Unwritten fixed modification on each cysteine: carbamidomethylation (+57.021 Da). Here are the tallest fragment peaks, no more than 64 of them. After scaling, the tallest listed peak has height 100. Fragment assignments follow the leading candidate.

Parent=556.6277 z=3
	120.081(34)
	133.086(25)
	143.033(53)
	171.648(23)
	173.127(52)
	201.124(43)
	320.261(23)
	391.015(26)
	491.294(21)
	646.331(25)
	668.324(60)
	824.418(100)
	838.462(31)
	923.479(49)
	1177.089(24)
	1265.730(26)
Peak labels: y8 824.418, y6 668.324, a2 173.127, y9 923.479, b2 201.124, immonium F 120.081, b6 646.331
What it could be:
* SLISNMVVGVSEGFTK, fairly high
Modifications: none | Calculated monoisotopic mass: 1666.8600 Da | Precursor mass error: +0.8 ppm | Intensity explained: 59% | From protein: Large ribosomal subunit protein uL6 (rplF, A5FN06) | Position in protein: 69-84

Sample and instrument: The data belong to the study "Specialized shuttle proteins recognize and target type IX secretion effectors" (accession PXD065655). The sample was obtained from Flavobacterium johnsoniae. Sample conditions: strain: CJ1827 (streptomycin-resistant derivative of ATCC 17061); material: cell lysate; medium: Casitone Yeast Extract (CYE); extract: anti-GFP co-immunoprecipitation after DSSO cross-linking. Protease used: trypsin. Analysis was carried out on Q Exactive Plus. Charge deconvolution was applied to those fragments whose charge was readable.